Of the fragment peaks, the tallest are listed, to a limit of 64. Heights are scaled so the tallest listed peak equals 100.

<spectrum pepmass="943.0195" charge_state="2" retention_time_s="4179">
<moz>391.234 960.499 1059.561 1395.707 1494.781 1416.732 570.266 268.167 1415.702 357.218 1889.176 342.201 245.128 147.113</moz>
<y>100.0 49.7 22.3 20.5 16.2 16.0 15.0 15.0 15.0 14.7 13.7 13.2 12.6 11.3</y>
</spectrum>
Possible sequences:
1) VSVALNELVAHDFVPFK, 90%
Mods: none; Molecular formula: C89H137N21O24; Calculated mass: 1884.0145 Da; Backbone bonds with an ion: 6 of 16; Taxon: Brucella abortus
Labelled peaks:
- 147.11: y1
- 245.13: PF internal
- 268.17: b3-H2O
- 342.20: ELV internal
- 357.22: b4
- 391.23: y3
- 960.50: y8
- 1059.56: y9
- 1395.71: b13
- 1494.78: b14

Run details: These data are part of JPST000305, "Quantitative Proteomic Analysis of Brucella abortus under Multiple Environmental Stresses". The biological material was derived from Brucella abortus. Conditions of this sample: strain: 104-M; material: cells. Cleavage enzyme: trypsin. Recorded on Q Exactive.